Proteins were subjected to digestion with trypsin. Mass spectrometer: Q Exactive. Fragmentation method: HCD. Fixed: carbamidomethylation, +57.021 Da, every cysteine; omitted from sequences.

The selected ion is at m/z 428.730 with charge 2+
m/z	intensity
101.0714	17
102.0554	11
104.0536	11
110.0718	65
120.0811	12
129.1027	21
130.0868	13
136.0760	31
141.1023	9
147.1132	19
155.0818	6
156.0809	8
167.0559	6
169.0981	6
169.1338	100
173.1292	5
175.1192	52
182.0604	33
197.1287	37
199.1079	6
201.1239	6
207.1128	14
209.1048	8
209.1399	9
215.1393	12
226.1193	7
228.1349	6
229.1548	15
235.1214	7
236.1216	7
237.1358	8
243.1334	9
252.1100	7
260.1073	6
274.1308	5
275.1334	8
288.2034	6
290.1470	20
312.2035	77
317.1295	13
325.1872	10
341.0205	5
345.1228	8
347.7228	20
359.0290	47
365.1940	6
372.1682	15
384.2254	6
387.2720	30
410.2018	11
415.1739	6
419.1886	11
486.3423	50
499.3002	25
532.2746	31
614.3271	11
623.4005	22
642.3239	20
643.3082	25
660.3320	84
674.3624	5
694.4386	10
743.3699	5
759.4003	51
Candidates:
1) PVQIEDR | 0.99
Mods: none
Calculated mass: 855.4450 Da
Share of listed intensity explained: 38%
Cleavages seen: 6 of 6
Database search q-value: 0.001
Specificity: one end was not made by the enzyme
Residues the ladder does not order: none
Labelled peaks: 101.0714 Q immonium, 102.0554 E immonium, 169.1338 a2, 175.1192 y1, 197.1287 b2, 290.1470 y2, 325.1872 b3, 419.1886 y3, 532.2746 y4, 642.3239 y5-18, 643.3082 y5-17, 660.3320 y5, 759.4003 y6